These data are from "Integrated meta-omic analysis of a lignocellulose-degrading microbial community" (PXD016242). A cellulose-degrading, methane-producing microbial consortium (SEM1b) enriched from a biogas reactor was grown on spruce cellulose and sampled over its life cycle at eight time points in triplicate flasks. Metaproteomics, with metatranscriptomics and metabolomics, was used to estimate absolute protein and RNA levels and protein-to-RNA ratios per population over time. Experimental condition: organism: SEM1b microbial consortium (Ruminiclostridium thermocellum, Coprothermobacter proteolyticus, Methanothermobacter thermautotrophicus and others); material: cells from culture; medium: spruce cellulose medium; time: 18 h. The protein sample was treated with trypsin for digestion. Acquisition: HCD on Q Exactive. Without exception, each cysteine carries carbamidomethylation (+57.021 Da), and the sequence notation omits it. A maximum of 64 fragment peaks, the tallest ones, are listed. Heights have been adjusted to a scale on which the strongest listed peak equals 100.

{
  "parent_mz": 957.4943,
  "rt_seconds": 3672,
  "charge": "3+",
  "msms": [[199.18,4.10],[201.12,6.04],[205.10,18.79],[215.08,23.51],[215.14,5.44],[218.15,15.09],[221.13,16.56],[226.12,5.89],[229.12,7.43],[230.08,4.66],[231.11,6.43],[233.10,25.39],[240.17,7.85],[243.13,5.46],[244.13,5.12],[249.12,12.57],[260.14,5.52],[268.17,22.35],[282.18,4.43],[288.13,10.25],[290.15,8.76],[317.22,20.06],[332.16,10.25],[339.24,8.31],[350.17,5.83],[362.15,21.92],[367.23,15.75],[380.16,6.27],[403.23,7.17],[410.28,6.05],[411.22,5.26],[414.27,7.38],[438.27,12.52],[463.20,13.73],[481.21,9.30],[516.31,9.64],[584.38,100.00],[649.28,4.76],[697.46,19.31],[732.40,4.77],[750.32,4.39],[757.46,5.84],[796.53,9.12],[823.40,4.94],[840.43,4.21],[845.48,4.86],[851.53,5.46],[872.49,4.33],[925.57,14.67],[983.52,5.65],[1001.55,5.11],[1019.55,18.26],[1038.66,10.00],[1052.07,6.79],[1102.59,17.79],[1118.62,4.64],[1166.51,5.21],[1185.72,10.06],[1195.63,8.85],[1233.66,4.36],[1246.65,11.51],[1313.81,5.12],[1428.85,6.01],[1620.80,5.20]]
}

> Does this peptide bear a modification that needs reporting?
No, none.

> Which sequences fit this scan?
1) MTFTWTTTDEEVDKFLEVIPGIVAK | 99%

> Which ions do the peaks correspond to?
201.12 (y_2-17), 205.10 (a_2), 215.08 (b_2-18), 215.14 (internal LE-28), 218.15 (y_2), 221.13 (internal TF-28), 229.12 (internal EV), 231.11 (internal TF-18), 233.10 (b_2), 243.13 (internal LE), 244.13 (internal DK), 249.12 (internal TF), 260.14 (internal TW-28), 268.17 (internal IPG), 288.13 (internal TW), 317.22 (y_3), 332.16 (internal TFT-18), 350.17 (internal TFT), 362.15 (b_3-18), 367.23 (internal VIPG), 380.16 (b_3), 438.27 (internal PGIVA), 463.20 (b_4-18), 481.21 (b_4), 584.38 (y_6), 649.28 (b_5-18), 697.46 (y_7), 750.32 (b_6-18), 796.53 (y_8), 925.57 (y_9), 1001.55 (y_18^2), 1038.66 (y_10), 1052.07 (y_19^2), 1102.59 (y_20^2), 1185.72 (y_11), 1195.63 (y_21^2), 1313.81 (y_12), 1428.85 (y_13)

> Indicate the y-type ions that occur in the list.
y2, y3, y6, y7, y8, y9, y10, y11, y12, y13, y18, y19, y20 and y21.

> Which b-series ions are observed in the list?
b2, b3 and b4.

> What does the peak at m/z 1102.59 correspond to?
Peak at m/z 1102.59, assigned y_20^2: the last 20 residues (TTTDEEVDKFLEVIPGIVAK), charge 2+.

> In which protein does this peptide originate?
Iron-sulfur cofactor synthesis protein (nifS, B5Y9N1, Coprothermobacter proteolyticus), residues 356 to 380.